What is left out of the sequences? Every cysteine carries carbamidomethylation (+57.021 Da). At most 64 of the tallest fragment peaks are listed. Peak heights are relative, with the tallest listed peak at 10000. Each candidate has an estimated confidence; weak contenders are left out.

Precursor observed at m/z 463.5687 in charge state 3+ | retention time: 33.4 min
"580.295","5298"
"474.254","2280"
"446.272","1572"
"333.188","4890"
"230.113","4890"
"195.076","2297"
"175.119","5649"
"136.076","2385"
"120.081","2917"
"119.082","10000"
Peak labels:
- Imm-F, 120.08
- y1, 175.12
- b2, 230.11
- y3, 333.19
- y8^2, 474.25
- y10^2, 580.30
What it could be:
1. TQPDFVRPDSAR - probable, 90%
Modifications: none | Matched intensity: 61% | Bond coverage: 4 of 11 | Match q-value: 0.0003

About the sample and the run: Species sampled: Microbacterium sp. The sample: strain: Viu2A. Proteolysis: trypsin. MS/MS acquired on Q Exactive HF.